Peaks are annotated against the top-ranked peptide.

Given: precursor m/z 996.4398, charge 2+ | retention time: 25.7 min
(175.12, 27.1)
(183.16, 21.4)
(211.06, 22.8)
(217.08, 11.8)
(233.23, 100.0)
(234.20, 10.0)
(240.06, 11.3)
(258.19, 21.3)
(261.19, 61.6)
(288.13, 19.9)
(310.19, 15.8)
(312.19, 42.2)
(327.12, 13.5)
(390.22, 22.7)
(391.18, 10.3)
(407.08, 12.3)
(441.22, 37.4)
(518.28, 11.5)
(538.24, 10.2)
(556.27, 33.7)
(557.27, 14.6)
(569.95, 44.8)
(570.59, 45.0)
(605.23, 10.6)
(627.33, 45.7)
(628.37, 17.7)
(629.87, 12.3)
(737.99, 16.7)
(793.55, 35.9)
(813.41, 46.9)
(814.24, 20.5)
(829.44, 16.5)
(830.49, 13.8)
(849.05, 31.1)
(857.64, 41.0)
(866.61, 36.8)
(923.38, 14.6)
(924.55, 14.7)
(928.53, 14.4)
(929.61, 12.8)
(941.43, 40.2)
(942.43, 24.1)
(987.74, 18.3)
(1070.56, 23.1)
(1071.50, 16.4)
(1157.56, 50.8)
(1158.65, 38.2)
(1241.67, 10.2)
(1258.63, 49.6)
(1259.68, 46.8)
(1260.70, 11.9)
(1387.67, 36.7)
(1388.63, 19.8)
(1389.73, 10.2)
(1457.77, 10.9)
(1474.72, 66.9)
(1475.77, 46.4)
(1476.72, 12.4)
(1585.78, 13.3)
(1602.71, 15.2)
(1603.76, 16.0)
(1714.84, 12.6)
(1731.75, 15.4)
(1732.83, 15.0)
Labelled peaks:
mz,ion
175.12,y1
233.23,a2
261.19,b2
312.19,y2
390.22,b3
441.22,y3
518.28,b4
538.24,y4-H2O
556.27,y4
557.27,y4 isotope
605.23,b5
627.33,y5
628.37,y5 isotope
629.87,y10++
737.99,y12++
813.41,y6
814.24,y6 isotope
866.61,y14++
923.38,y7-H2O or y15++
941.43,y7
942.43,y7 isotope
987.74,p-H2O++
1070.56,y8
1071.50,y8 isotope
1157.56,y9
1158.65,y9 isotope
1258.63,y10
1259.68,y10 isotope
1387.67,y11
1388.63,y11 isotope
1474.72,y12
1475.77,y12 isotope
1585.78,y13-NH3
1602.71,y13
1603.76,y13 isotope
1731.75,y14
1732.83,y14 isotope
Possible peptides: {"FIEQSETSEQWADEHR": "near certain"}
Theoretical neutral mass: 1990.8657 Da; Precursor error: -0.3 ppm; Explained intensity: 69%; Bond coverage: 14 of 15; From protein: Rubrerythrin (Ccel_0902, B8I8P1); Position in protein: 32-47; Precursor neutral mass: 1990.865 Da; Order taken from the database: F1-I2

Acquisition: A four-species synthetic wetland community (cellulolytic fermenter, sulfate reducer, hydrogenotrophic and acetoclastic methanogens) was grown on cellulose for 7 days, with or without daily sulfate addition, to study cross-feeding and the response to sulfate intrusion. The sample: organism: Ruminiclostridium cellulolyticum + Desulfovibrio vulgaris + Methanospirillum hungatei + Methanosaeta concilii; strain: H10 + Hildenborough + JF-1 + GP6; material: cells (quad-culture cell pellet); medium: modified VM medium with 10 g/L cellulose. The peptides result from digestion with trypsin. Fragment spectra were generated by HCD and measured on LTQ Orbitrap Elite. Fragment masses are of low resolution, good to about 0.5 m/z.